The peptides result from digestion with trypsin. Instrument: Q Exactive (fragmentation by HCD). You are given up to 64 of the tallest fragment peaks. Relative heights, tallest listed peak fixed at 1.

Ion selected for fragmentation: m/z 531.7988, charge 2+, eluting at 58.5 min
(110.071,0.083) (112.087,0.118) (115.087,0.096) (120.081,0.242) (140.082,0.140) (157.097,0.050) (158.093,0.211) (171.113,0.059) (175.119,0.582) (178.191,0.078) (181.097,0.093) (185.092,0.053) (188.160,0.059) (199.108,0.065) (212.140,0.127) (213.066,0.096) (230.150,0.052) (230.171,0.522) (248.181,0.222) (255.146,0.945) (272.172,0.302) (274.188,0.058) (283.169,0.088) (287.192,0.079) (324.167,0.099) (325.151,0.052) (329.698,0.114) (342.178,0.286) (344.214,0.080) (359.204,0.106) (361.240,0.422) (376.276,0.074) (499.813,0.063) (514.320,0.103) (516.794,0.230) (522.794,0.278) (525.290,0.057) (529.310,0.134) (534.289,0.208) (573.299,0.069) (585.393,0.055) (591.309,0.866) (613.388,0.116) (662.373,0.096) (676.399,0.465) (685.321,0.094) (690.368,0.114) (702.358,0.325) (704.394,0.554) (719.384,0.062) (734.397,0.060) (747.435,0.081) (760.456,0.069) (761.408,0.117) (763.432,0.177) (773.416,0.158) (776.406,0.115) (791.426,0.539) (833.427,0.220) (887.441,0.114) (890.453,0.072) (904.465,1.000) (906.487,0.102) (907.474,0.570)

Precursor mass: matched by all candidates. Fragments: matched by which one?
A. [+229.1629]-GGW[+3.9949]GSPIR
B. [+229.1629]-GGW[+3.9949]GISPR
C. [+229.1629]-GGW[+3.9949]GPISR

Option B, [+229.1629]-GGW[+3.9949]GISPR. Tally of matched b and y ions: 8 for A, 12 for B and 8 for C.

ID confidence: high, 90%
Peak identities: imm R-NH3 = 112.087, internal-SP-CO = 157.097, y1-NH3 = 158.093, internal-GI = 171.113, y1 = 175.119, internal-SP = 185.092, tag ion = 230.171, y2-NH3 = 255.146, y2 = 272.172, b1 = 287.192, y3-NH3 = 342.178, b2 = 344.214, y3 = 359.204, prec-H2O(2+) = 522.794, y5 = 529.310, b3 = 534.289, b4-H2O = 573.299, b4 = 591.309, a5 = 676.399, y6-NH3 = 702.358, b5 = 704.394, y6 = 719.384, a6 = 763.432, b6-H2O = 773.416, y7 = 776.406, b6 = 791.426